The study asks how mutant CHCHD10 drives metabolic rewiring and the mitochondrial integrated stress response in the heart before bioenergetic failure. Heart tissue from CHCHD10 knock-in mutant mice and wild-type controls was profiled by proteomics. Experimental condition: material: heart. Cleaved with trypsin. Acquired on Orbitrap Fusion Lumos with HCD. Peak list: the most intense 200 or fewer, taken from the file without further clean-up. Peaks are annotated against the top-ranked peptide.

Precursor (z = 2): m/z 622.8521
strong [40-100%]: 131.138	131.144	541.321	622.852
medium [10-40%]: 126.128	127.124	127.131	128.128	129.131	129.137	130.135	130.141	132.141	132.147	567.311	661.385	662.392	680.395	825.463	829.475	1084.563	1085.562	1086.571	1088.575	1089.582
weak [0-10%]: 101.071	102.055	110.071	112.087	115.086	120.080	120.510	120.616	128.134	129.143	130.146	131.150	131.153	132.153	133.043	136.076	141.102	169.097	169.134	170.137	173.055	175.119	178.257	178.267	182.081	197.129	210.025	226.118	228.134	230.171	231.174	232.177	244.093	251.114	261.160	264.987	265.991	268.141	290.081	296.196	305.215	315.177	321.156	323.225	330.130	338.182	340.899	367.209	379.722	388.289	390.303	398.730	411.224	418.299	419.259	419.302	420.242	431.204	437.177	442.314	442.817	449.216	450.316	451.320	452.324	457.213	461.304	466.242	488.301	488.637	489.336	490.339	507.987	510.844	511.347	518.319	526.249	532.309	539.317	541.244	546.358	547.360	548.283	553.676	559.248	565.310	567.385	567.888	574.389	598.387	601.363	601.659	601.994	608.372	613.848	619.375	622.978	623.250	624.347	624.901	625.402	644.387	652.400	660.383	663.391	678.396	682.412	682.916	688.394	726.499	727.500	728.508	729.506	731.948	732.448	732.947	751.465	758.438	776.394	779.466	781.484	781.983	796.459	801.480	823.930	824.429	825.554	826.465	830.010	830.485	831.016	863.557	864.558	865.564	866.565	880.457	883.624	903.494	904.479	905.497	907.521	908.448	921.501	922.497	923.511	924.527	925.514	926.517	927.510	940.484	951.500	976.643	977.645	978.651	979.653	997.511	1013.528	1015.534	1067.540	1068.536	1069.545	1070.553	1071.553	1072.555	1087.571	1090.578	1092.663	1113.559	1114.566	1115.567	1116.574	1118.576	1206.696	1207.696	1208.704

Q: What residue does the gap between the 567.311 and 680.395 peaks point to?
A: A residue mass of 113.084, that of leucine or isoleucine (L/I), matches the observed gap of 113.084.

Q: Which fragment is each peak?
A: imm(Q) (101.07), imm(R-NH3) (112.09), imm(F) (120.08), reporter (126.13), reporter (127.12), reporter (127.13), reporter (128.13), reporter (128.13), reporter (129.13), reporter (129.14), reporter (129.14), reporter (130.14), reporter (130.14), reporter (130.15), reporter (131.14), reporter (131.14), reporter (131.15), reporter (132.14), reporter (132.15), reporter (132.15), imm(Y) (136.08), y1 (182.08), cleaved tag (305.22), y2-NH3 (321.16), y2 (338.18), b1 (420.24), y3-NH3 (449.22), y3 (466.24), a2 (539.32), y4-NH3 (548.28), y4 (565.31), b2 (567.31), p-H2O(2+) (613.85), p(2+) (622.85), a3 (652.40), y5 (678.40), b3 (680.40), a4 (751.47), b4 (779.47), y6 (825.46), y6 iso1 (826.47), b5 (907.52)

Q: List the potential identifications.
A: (+304.21)-DFIVQRY [confident]